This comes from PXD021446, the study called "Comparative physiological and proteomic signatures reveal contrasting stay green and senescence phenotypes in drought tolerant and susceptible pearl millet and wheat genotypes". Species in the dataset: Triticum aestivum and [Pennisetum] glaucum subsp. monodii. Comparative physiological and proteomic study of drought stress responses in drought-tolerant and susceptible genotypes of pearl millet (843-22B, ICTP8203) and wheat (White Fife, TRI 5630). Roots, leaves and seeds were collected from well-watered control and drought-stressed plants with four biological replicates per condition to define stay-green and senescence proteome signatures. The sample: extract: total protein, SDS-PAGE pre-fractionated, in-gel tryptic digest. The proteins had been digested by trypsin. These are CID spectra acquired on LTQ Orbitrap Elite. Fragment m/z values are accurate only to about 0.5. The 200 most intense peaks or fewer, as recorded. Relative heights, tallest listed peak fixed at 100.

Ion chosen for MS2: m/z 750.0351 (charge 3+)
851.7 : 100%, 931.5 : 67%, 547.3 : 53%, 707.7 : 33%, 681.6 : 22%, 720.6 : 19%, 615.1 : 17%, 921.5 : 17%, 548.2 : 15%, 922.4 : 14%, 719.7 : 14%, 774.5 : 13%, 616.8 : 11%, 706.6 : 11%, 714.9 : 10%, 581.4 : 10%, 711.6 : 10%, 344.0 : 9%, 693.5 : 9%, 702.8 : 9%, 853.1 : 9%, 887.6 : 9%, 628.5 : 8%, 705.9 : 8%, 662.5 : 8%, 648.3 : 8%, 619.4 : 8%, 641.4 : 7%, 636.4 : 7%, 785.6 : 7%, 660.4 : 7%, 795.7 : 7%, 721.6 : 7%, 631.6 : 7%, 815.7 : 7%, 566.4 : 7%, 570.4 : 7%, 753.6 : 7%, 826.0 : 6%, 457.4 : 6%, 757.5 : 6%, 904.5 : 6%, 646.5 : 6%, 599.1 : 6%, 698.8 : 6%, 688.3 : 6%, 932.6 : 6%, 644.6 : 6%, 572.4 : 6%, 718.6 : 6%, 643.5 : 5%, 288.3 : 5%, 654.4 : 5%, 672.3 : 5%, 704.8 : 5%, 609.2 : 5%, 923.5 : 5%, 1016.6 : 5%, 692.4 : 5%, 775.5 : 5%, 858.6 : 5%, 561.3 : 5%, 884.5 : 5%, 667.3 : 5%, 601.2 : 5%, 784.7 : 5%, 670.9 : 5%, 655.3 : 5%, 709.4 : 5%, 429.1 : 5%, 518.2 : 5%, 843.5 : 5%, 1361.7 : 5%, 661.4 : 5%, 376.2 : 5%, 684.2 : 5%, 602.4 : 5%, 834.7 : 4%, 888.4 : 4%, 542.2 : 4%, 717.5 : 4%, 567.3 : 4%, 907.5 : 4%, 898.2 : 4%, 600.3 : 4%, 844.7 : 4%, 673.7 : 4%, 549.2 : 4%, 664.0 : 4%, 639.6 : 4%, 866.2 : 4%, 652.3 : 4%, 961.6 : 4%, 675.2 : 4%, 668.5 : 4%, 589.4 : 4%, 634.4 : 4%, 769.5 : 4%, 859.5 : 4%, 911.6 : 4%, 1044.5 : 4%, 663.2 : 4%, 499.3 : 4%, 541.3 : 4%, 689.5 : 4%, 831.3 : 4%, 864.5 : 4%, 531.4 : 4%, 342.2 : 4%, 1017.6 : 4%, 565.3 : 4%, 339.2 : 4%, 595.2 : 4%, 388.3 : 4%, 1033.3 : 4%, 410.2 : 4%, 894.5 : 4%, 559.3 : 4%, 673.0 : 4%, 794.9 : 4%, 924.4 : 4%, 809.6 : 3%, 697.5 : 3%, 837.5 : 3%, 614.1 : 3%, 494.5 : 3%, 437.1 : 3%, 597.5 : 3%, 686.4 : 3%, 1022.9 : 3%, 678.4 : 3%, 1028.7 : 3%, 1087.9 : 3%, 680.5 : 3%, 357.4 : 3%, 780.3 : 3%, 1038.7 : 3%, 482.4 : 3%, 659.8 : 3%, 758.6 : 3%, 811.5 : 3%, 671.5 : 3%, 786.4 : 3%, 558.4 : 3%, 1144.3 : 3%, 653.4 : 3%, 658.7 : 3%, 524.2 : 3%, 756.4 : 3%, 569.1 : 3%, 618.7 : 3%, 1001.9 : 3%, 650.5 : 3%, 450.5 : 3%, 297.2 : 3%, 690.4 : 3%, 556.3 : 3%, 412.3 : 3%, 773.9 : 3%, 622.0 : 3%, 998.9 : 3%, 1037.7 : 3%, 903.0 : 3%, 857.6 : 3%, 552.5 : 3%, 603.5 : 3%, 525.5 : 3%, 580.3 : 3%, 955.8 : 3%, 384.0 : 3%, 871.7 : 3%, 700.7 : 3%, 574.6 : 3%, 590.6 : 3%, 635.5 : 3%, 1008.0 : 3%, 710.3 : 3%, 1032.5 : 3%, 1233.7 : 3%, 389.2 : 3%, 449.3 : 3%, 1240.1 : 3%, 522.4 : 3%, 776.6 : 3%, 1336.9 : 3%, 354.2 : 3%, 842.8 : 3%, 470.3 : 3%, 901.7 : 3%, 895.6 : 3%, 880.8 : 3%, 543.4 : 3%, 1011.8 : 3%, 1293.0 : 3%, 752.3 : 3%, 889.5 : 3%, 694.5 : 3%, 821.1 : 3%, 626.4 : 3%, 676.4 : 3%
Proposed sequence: TK[+43.0058]AEQSSEQEAEINIPFGAR
Probability correct: 0.50
Not ruled out: [+43.0058]-TKAEQSSEQEAEINIPFGAR, 0.35
Protein: Protein CROWDED NUCLEI 1 (LOC123137957, A0A3B6PMP7)
Neutral mass: 2247.083 Da
Peak labels for the first candidate: y5 547.3 | y7 774.5 | y8 887.6 | y9 1016.6 | b3 344.0 | b6 688.3 | b8 904.5 | b9 1032.5 | b10^2+ 581.4 | b11^2+ 616.8 | b12^2+ 681.6 | b15^2+ 851.7 | y5 13C 548.2 | y9 13C 1017.6